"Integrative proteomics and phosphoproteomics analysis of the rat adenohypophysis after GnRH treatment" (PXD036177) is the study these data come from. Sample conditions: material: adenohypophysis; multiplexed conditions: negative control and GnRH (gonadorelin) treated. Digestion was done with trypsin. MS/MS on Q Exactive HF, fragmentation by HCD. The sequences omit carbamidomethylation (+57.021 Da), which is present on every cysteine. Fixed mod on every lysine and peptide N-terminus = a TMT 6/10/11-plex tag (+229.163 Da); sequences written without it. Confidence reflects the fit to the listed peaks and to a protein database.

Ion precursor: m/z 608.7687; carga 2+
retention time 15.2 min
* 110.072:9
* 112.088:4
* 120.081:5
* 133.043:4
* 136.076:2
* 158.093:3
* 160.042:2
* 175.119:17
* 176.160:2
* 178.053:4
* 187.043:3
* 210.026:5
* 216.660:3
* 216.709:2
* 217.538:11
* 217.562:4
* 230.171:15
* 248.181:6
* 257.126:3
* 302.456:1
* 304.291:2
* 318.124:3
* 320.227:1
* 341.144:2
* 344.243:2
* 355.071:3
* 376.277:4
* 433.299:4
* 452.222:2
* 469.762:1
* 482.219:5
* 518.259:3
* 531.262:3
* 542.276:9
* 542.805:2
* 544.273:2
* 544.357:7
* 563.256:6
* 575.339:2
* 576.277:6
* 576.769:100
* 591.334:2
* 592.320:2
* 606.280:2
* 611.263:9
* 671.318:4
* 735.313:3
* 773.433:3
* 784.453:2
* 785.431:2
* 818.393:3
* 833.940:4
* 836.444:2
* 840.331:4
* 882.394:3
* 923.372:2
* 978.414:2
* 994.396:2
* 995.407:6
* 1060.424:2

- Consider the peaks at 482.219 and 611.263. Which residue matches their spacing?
  Here the gap is 129.044, a match for glutamate (E) with its residue mass of 129.043.

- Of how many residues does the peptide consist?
  The peptide has 8 residues.

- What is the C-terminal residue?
  R = arginine.

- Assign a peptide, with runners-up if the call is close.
  M(ox)GGDEFCR
Posterior probability: 99%
Also possible: none

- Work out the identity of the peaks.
  precursor-CH4SO^2+ at 576.77, y1 at 175.12, cleaved tag at 230.17, b4-CH4SO at 542.28, y4 at 611.26, y3 at 482.22, immonium F at 120.08, b5-CH4SO at 671.32, y7 at 840.33, immonium C(cam) at 133.04, immonium R-NH3 at 112.09, y1-NH3 at 158.09, y2-NH3 at 318.12, b6-CH4SO at 818.39, b6 at 882.39, b5 at 735.31, b4 at 606.28

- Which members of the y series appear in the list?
  y1, y3, y4 and y7.

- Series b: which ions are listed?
  b4, b5 and b6.